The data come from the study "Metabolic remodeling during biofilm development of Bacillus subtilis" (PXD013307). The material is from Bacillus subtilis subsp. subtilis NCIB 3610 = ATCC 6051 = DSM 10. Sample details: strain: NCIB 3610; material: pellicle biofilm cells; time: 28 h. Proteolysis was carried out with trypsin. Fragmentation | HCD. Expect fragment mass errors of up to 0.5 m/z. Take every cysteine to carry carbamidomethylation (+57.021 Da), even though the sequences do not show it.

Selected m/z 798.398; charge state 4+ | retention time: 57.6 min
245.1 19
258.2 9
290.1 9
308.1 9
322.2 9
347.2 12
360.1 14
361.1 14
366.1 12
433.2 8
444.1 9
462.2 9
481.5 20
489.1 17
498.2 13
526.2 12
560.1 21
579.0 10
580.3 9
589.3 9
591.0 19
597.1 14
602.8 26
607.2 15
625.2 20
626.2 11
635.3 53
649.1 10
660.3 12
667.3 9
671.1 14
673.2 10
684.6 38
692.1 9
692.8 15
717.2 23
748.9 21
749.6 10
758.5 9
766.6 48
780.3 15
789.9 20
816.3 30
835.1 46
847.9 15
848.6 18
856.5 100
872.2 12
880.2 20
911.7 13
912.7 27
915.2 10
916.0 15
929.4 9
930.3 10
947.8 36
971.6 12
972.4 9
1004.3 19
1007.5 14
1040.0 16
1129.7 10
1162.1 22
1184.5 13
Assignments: 322.2 is y2 +M[Oxidation]R | 635.3 is y10^2 | 947.8 is y16^2 | 1004.3 is y17^2 +L | 1040.0 is y18^2 +A | 856.5 is y22^3 | 308.1 is b3 +YGS | 526.2 is b5 +AF | 625.2 is b6 +V | 1184.5 is b11 | 433.2 is y3-H2O | 290.1 is b3-H2O | 748.9 is b14^2 or y12^2 | 847.9 is b16^2 or y14^2
Putative peptide: YGSAFVPM[Oxidation]DEALAQVVIDLSNRPHLEM[Oxidation]R (prob. 90%)
Calculated mass: 3189.5587 Da
Backbone bonds with an ion: 8 of 27
Protein's organism: Bacillus subtilis
Neutral mass: 3189.563 Da
Order taken from the database: Y1-S3, A4-F5, P7-E10, A13-D18, L19-E26, M27-R28